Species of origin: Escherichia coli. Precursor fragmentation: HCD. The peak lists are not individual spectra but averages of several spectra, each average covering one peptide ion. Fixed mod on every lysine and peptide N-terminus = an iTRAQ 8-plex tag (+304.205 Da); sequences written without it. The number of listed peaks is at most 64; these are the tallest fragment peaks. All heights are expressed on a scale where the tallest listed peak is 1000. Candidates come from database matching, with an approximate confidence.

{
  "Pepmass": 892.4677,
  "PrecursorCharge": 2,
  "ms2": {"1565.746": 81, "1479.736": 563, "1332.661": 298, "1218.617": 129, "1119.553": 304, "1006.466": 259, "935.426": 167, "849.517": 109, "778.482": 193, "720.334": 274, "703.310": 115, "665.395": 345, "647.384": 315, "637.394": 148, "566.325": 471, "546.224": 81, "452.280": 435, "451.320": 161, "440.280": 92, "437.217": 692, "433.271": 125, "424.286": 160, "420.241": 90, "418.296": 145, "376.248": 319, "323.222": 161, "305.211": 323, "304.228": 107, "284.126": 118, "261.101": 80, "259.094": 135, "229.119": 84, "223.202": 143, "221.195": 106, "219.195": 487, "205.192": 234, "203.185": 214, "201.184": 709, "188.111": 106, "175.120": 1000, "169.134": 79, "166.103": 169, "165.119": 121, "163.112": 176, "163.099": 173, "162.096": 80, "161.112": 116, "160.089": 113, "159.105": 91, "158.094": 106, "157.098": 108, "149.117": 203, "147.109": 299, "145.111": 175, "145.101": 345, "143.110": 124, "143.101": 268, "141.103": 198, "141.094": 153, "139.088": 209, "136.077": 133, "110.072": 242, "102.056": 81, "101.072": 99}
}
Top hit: FNVLASQPADFDR, probability 99%
Mods: only the fixed ones | Intensity explained: 44% | Source protein: Ribose import binding protein RbsB (rbsB, P02925) | Protein positions: 179-191 | Taxon: Escherichia coli | Residues whose order the peaks leave open: S6-Q7, P8-D10, F11-D12
Peak labels:
101.072  imm Q
158.094  y1-NH3
175.120  y1
284.126  internal-PAD
305.211  tag ion
424.286  a1
437.217  y3
452.280  b1
546.224  internal-PADFD
566.325  b2
637.394  a3
647.384  b3-H2O
665.395  b3
703.310  y6-NH3
720.334  y6
778.482  b4
849.517  b5
935.426  y8
1006.466  y9
1119.553  y10
1218.617  y11
1332.661  y12